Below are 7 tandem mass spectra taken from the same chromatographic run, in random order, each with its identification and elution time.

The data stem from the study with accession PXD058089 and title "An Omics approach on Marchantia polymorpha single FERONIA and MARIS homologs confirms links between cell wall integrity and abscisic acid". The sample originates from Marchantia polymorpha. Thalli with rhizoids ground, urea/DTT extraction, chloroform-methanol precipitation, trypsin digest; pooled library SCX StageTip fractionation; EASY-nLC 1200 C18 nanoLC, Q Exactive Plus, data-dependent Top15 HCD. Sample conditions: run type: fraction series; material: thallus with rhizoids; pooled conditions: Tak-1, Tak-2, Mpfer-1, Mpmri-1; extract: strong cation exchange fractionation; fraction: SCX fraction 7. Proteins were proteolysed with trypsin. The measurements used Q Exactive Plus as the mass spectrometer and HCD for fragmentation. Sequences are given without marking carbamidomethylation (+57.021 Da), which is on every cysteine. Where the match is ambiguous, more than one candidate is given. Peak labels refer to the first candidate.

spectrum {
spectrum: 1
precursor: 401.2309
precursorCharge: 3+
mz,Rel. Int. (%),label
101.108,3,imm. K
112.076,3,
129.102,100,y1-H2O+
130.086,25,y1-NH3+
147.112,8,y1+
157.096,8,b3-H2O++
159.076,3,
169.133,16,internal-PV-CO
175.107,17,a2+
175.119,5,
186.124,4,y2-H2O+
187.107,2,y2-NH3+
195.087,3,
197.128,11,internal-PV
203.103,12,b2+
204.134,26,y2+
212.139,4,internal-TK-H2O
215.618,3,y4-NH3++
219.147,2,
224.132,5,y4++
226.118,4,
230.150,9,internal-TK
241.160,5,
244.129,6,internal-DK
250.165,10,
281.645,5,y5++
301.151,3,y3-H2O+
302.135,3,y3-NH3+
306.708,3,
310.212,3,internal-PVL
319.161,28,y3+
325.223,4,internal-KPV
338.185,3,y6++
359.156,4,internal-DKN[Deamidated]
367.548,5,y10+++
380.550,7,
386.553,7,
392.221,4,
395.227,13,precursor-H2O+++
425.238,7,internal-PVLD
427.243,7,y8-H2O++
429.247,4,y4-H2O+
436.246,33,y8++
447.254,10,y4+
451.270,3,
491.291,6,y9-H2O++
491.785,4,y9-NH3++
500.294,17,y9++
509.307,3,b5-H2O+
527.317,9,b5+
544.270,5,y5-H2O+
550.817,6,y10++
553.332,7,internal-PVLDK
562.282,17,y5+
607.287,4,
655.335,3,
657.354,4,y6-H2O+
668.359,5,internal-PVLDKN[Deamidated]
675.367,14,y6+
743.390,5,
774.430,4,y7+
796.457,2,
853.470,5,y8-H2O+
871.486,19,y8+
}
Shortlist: {"TTKPVLDKN[Deamidated]GK": "secure"}
tR = 9.1 min

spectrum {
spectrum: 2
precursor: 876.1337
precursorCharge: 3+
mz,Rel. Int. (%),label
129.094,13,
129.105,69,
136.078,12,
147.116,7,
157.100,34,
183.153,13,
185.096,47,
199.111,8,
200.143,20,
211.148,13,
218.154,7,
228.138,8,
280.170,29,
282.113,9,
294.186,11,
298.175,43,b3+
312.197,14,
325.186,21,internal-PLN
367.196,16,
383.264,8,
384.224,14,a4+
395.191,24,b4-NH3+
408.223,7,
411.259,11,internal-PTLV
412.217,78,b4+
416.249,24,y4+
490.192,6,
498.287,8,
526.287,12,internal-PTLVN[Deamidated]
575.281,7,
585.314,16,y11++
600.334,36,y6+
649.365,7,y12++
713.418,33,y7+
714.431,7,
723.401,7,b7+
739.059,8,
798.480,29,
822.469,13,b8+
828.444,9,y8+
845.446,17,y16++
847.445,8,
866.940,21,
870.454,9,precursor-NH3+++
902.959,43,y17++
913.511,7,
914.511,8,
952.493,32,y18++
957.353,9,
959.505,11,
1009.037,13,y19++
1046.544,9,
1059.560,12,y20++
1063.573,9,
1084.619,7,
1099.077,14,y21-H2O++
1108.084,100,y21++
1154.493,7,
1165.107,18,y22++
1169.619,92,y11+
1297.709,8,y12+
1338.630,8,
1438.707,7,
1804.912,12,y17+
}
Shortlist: {"SPLNPTLVN[Deamidated]GYTAKPLMDLPSPTAK": "secure"}
tR = 84.4 min

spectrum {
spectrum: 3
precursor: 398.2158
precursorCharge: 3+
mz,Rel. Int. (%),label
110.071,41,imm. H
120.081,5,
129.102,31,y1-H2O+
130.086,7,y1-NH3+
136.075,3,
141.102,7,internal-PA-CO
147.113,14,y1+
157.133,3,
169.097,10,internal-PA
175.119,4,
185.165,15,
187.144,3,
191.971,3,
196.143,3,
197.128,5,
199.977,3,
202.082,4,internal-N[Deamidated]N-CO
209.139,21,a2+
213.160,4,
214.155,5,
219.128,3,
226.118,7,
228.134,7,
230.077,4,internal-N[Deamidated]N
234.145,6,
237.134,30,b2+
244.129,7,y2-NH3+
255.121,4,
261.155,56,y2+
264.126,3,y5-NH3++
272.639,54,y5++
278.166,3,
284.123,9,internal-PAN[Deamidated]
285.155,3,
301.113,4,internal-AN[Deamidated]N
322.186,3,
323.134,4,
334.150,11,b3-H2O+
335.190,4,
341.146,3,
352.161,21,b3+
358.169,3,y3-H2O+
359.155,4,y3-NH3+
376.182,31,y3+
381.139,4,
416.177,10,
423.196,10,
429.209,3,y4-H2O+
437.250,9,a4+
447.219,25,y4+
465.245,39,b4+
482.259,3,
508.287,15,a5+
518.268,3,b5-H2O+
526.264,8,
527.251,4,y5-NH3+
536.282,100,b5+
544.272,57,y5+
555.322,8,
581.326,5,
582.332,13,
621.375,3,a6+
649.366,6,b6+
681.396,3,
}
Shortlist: {"HVDIAIPAN[Deamidated]NK": "probable"}
tR = 45.9 min

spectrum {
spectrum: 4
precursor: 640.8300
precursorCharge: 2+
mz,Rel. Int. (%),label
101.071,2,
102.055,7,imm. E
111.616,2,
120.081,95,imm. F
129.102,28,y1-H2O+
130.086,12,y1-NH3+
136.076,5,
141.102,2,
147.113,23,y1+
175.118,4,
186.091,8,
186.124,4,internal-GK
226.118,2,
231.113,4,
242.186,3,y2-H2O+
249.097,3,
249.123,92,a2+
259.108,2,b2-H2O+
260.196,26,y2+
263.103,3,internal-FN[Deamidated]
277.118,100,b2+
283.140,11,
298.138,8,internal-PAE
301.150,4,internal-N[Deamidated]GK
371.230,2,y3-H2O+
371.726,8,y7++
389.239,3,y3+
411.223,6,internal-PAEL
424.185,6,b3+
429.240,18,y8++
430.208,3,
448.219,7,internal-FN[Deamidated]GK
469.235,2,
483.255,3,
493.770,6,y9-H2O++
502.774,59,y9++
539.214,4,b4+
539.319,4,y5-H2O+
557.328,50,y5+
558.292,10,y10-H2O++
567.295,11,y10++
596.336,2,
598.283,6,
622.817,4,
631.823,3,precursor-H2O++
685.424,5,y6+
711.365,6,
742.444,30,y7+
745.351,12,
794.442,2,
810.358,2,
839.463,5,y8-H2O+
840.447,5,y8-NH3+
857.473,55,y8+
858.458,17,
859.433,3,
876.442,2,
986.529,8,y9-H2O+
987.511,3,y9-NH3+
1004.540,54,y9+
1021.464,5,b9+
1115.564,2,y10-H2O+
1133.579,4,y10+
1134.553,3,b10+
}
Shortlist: {"FEFN[Deamidated]GKPAELK": "secure"}
tR = 56.9 min

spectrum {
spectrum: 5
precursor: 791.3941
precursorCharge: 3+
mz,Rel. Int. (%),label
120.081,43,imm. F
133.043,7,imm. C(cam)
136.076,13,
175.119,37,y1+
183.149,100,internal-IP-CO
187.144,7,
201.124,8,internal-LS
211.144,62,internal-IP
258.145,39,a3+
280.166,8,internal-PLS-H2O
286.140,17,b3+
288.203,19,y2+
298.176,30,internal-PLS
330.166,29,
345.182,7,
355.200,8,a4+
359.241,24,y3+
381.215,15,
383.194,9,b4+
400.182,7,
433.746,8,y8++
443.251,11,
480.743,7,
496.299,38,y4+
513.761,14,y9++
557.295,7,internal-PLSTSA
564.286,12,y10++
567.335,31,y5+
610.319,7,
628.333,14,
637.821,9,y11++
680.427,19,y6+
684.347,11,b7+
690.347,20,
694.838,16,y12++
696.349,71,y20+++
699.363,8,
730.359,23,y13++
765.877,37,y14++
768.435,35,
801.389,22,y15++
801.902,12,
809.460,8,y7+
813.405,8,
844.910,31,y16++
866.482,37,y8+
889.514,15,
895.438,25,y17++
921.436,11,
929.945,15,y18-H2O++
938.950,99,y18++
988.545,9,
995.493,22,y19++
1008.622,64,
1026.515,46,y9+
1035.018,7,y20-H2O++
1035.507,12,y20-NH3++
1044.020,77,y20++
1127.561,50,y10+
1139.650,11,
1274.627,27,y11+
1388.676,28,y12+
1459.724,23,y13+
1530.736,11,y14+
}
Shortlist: {"N[Deamidated]GIPLSTSAAANFTCGELAHALR": "probable"}
tR = 89.2 min

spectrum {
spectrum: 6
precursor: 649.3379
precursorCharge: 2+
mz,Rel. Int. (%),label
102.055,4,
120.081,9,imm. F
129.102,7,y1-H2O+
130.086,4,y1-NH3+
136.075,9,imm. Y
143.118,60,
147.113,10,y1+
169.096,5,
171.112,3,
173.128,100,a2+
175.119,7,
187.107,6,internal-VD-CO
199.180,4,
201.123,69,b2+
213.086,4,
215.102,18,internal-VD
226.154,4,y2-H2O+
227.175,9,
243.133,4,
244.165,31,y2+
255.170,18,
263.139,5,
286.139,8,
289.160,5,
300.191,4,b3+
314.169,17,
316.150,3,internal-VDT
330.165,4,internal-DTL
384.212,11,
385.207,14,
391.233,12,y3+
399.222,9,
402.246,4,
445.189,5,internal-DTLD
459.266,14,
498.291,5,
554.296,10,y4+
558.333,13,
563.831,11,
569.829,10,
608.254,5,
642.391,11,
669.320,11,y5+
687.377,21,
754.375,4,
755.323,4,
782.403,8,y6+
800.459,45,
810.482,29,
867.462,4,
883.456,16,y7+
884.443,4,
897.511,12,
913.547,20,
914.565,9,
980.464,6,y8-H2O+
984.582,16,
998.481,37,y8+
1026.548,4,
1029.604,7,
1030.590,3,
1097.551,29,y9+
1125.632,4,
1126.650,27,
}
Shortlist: {"SLVDTLDYFPK": "secure"}
tR = 85.8 min

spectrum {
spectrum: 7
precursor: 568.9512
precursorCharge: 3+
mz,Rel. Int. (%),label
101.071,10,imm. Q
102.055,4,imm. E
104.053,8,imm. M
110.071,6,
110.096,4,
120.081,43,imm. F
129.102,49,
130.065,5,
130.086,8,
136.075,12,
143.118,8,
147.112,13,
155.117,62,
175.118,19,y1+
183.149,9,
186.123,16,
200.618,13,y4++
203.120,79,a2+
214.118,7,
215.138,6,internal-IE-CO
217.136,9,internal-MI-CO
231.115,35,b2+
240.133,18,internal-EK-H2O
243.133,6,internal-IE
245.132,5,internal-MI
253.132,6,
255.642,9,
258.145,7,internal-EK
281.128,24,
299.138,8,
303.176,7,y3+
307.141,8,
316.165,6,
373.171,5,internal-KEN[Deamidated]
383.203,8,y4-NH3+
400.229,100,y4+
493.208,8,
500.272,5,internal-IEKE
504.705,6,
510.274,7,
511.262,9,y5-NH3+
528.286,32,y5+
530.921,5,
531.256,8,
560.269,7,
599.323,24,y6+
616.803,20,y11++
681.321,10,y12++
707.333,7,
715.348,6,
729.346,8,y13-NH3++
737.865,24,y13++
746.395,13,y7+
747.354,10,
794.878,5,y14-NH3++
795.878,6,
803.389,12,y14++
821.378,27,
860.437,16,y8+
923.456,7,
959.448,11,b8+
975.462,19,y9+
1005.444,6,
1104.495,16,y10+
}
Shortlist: {"VMIEKEN[Deamidated]NFAQPGAR": "probable", "VMIEKENN[Deamidated]FAQPGAR": "outside chance"}
The doubt is over which residue is modified.
tR = 47.4 min